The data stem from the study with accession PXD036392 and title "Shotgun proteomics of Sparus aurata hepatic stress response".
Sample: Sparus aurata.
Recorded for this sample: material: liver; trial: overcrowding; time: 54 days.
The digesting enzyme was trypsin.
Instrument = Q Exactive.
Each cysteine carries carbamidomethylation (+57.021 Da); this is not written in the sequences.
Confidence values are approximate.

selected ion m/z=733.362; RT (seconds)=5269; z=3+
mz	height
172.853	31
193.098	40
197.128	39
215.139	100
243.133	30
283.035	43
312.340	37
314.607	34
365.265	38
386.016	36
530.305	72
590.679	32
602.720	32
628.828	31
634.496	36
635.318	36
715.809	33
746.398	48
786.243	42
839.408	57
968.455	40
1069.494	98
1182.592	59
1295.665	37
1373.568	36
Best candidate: LEGYDEPVLITEHGDLGQGR (strong)
Molecular formula: C95H148N26O34 | Calculated mass: 2197.0651 Da | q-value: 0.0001 | From protein: F-actin-capping protein subunit alpha (capza1b, A0A671UUU3) | Residues: 73-92 | Species: Sparus aurata | Measured neutral mass: 2197.064 Da | Order not shown by the fragments: L1-E2, G3-E6, P7-V8, H13-D15, L16-R20
Identified fragments:
  530.305 y5+
  839.408 y8+
  968.455 y9+
  1069.494 y10+
  1182.592 y11+
  1295.665 y12+
  746.398 y14++
  243.133 b2+
  215.139 a2+
  197.128 int. PV